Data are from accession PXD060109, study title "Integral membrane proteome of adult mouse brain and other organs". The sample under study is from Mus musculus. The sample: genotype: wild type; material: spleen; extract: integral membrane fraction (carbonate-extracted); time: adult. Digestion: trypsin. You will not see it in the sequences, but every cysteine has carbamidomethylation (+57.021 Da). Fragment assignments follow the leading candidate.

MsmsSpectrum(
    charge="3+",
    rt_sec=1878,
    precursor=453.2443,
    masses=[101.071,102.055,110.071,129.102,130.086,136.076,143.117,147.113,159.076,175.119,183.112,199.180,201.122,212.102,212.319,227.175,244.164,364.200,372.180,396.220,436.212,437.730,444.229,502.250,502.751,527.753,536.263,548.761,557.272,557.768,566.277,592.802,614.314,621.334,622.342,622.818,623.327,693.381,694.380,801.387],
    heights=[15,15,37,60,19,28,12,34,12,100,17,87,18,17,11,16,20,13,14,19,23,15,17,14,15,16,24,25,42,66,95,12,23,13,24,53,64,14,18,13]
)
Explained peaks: y1 175.119, y3(2+) 244.164, y6(2+) 437.730, y7(2+) 502.250, y8(2+) 566.277, y9(2+) 622.818, b2 227.175, y5-18(2+) 364.200, y8-18(2+) 557.272, y8-17(2+) 557.768, y9-17(2+) 614.314, a2 199.180, immonium Q 101.071, immonium E 102.055, y7(2+) isotope 502.751
Suggested sequence: LLQEEEERRR
Conf.: 0.99
Modifications: none
Molecular formula: C55H96N20O20
Share of listed intensity explained: 51%
Bonds covered: 6 of 9
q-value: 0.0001
Protein: Differentially expressed in FDCP 6 (Def6, Q8C2K1)
Position in protein: 377-386
Species: Mus musculus
Order taken from the database: none